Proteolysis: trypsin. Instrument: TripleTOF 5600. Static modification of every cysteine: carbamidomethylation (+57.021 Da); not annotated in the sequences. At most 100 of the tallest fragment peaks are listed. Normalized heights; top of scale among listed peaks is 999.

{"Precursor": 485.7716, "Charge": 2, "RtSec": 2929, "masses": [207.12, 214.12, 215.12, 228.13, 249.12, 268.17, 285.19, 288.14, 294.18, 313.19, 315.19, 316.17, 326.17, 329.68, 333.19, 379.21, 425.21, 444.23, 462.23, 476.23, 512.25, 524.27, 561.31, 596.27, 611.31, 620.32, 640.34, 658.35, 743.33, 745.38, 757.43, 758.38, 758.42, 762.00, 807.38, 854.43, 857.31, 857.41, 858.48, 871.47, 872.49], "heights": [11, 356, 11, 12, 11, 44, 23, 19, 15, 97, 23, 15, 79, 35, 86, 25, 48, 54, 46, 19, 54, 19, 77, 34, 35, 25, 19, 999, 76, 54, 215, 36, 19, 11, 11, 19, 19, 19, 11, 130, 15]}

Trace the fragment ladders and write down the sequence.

For the precursor at m/z 485.7716 in charge state 2+, the neutral mass is 969.529 Da.

y series, read from the C-terminus, starting from water plus a proton (19.018):
y2 333.19: +314.17 = maybe K + W; order not shown
y3 462.23: +129.04 = E
y4 561.31: +99.08 = V
y5 658.35: +97.04 = P
y6 757.43: +99.08 = V
y7 871.47: +114.04 = N
Step from the last y ion to MH+: 99.07 = V

From the N-terminus, the b series, with one proton (1.007) as its origin:
b2 214.12: +213.11 = maybe G + R, or N + V; order not shown
b3 313.19: +99.07 = V

Together the steps give VNVPVE<314.17>, with each open stretch written as its mass.

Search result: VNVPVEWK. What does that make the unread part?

- WK: calculated 314.174, observed 314.17
The peptide's calculated mass is 969.528 Da.

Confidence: high
Ions assigned: b2 (214.12), a3 (285.19), b3 (313.19), y2-NH3 (316.17), PVE internal (326.17), y5²⁺ (329.68), y2 (333.19), y3-H2O (444.23), y3 (462.23), PVEW internal (512.25), y4 (561.31), y5-H2O (640.34), y5 (658.35), y6 (757.43), y7-NH3 (854.43), y7 (871.47)